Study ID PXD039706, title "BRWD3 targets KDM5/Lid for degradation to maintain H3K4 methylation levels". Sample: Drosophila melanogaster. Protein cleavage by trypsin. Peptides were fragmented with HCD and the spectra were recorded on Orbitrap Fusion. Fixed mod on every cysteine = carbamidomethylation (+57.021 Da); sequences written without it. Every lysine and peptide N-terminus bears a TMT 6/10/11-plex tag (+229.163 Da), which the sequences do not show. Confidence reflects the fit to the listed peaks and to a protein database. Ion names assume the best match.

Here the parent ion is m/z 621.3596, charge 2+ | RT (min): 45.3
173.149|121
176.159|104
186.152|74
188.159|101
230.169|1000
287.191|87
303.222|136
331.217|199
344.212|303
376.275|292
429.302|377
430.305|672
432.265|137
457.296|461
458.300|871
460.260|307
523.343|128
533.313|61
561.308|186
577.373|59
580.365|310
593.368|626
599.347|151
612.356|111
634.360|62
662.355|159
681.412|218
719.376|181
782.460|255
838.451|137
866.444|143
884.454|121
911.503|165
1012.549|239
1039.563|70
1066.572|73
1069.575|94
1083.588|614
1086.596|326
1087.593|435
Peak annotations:
y1 +K: 376.275
y2 +F: 523.343
y3 +G: 580.365
y4 +T: 681.412
y5 +T: 782.460
y6 +E: 911.503
b1 +T: 331.217
b2 +E: 460.260
b3 +T: 561.308
b4 +T: 662.355
b5 +G: 719.376
b6 +F: 866.444
a1: 303.222
a2: 432.265
a3: 533.313
a4: 634.360
a6: 838.451
precursor-H2O++: 612.356
intact tag: 230.169
Proposed peptide: TETTGFK (confidence 99%)
Modifications: only the fixed ones | Formula: C50[13C]8H94N10[15N]2O17 | Mass error: -1.8 ppm | Bonds covered: 6 of 6 | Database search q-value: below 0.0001